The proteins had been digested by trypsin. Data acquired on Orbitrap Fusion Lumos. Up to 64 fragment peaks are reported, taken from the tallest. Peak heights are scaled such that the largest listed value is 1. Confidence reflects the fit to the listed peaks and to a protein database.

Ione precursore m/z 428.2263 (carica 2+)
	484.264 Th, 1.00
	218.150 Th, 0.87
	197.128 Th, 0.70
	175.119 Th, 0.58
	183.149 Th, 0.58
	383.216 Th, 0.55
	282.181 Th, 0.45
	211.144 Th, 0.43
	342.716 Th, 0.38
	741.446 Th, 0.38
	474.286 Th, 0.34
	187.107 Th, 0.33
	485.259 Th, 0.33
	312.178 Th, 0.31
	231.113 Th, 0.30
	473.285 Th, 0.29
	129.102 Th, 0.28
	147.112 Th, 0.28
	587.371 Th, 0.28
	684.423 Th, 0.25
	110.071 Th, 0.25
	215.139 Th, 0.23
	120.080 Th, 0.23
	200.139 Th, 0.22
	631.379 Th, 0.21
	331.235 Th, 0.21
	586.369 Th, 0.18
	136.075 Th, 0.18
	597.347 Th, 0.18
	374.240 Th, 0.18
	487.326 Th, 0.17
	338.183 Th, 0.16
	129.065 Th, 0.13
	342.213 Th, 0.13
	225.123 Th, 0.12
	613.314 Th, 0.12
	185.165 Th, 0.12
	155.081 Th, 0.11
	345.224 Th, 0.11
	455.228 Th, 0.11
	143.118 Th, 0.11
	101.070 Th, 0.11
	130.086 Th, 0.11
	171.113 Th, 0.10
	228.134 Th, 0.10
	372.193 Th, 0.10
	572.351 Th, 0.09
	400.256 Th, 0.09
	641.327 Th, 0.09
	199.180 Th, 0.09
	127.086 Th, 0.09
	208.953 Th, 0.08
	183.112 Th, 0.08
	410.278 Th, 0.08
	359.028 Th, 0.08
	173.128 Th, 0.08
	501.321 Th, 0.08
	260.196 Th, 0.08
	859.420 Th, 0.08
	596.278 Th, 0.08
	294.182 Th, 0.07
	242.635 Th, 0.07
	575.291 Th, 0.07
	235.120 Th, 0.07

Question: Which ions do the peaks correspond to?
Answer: 175.119 is y1 +R | 312.178 is y2 +H | 383.216 is y3 +A | 484.264 is y4 +T | 242.635 is y4++ | 597.347 is y5 +L | 372.193 is b3 +[Gln->pyro-Glu]-QFL | 455.228 is b4-H2O | 231.113 is a2 | 101.070 is imm Q | 110.071 is imm H | 120.080 is imm F

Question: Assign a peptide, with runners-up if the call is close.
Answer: [Gln->pyro-Glu]-QFLTAHR
Confidence: secure
Alternatives: n/a